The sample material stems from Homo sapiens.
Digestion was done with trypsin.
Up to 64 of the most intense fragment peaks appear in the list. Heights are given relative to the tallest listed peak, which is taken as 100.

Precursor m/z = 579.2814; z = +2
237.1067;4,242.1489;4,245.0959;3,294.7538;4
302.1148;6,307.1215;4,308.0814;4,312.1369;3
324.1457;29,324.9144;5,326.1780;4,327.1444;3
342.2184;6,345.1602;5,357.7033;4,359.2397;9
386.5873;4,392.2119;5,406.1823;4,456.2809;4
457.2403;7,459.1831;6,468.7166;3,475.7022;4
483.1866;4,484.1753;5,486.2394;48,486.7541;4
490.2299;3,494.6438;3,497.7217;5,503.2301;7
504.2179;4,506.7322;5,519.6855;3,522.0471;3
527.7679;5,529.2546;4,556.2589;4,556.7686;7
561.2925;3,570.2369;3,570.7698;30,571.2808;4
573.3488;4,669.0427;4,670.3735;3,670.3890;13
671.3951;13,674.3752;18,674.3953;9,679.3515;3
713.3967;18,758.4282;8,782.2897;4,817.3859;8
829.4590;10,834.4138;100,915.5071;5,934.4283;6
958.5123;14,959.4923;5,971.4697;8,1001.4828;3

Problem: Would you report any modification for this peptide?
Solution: Yes. Modification list: carbamidomethylation on C3.

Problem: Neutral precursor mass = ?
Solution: 1156.548 Da, from (m/z − 1.00728) × 2.

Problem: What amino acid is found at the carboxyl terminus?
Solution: R, that is, arginine.

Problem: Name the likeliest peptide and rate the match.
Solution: WHC[Carbamidomethyl]SLDALR - 0.95

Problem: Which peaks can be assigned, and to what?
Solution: 324.1457 b2; 359.2397 y3; 457.2403 y4-NH3; 484.1753 b3; 486.2394 y8^2+; 570.7698 precursor-NH3^2+; 817.3859 y7-NH3; 834.4138 y7; 971.4697 y8

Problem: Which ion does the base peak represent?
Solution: At m/z 834.4138: y7, corresponding to the last 7 residues (CSLDALR), charge 1+.

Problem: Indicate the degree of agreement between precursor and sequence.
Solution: The theoretical m/z is 579.2797, which gives an error of +3.0 ppm.

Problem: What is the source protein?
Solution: DNA-dependent protein kinase catalytic subunit (PRKDC, P78527), residues 1829 to 1837.

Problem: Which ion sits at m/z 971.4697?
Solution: The ion observed at m/z 971.4697 is y8. It represents the last 8 residues (HCSLDALR), charge 1+.